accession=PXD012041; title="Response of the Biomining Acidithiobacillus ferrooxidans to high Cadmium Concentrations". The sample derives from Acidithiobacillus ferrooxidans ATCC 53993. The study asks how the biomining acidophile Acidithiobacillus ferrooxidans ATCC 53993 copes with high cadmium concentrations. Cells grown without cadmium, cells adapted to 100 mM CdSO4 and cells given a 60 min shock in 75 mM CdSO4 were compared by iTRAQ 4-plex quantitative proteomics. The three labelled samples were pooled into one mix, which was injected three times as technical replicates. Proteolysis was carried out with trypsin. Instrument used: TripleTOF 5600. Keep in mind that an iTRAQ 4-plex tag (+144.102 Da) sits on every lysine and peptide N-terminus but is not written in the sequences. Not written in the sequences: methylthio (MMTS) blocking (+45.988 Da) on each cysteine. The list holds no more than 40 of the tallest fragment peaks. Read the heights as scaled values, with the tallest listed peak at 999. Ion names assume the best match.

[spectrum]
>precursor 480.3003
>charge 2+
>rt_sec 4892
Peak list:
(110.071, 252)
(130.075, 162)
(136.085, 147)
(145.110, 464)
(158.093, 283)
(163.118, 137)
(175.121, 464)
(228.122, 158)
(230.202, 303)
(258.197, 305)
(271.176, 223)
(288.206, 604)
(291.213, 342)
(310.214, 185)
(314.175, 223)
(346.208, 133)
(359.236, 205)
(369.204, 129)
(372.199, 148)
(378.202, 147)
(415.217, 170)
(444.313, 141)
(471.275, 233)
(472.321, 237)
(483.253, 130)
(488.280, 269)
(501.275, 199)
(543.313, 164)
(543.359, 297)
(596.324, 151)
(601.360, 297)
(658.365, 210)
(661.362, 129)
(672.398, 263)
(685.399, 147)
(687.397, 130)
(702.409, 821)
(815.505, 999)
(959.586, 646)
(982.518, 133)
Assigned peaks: 145.110 (cleaved tag); 158.093 (y1-NH3); 175.121 (y1); 230.202 (a1); 258.197 (b1); 271.176 (y2-NH3); 288.206 (y2); 359.236 (b2); 415.217 (internal TLAE); 472.321 (b3); 488.280 (y4); 543.359 (b4); 601.360 (y5); 672.398 (b5); 685.399 (y6-NH3); 702.409 (y6)
Putative peptide: ITLAELR (prob. 99%)
Monoisotopic mass: 958.5933 Da | Mass error: -7.6 ppm | Share of listed intensity explained: 50% | Bond coverage: 6 of 6 | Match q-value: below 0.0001 | Source protein: Methionyl-tRNA formyltransferase (fmt, B5EJ84) | Species: Acidithiobacillus ferrooxidans | Observed mass: 958.586 Da